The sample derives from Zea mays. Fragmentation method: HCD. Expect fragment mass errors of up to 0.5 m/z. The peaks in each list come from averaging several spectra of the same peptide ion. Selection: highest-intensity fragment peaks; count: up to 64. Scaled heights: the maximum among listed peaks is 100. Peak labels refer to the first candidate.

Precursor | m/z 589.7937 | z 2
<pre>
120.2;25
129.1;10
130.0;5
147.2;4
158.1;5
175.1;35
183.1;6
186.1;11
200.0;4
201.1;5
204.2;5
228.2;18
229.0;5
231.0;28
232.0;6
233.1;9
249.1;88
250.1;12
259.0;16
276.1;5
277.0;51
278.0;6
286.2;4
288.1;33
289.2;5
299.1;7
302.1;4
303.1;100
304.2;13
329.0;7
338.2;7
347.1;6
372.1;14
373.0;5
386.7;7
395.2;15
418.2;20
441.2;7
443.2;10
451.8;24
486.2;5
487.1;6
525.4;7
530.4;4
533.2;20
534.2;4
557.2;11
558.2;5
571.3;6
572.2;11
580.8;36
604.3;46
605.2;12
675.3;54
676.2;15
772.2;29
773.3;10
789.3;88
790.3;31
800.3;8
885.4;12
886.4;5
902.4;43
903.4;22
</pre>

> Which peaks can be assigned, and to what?
y1 (175.1); y2 (303.1); y3 (418.2); y4 (533.2); y5 (604.3); y6 (675.3); y6++ (338.2); y7 (789.3); y7++ (395.2); y8 (902.4); y8++ (451.8); y9++ (525.4); b2 (277.0); y1-NH3 (158.1); y2-NH3 (286.2); y7-NH3 (772.2); y8-NH3 (885.4); b2-H2O (259.0); b3-H2O (372.1); b4-H2O (486.2); b4-NH3 (487.1); b5-H2O (557.2); a2 (249.1); precursor-H2O++ (580.8); Imm-F (120.2); b3-H2O isotope (373.0); y4 isotope (534.2); y5 isotope (605.2); y6 isotope (676.2); y7-NH3 isotope (773.3); y7 isotope (790.3); y8-NH3 isotope (886.4); y8 isotope (903.4)

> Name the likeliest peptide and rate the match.
EFLNAADDKR
How sure: very strong, 99%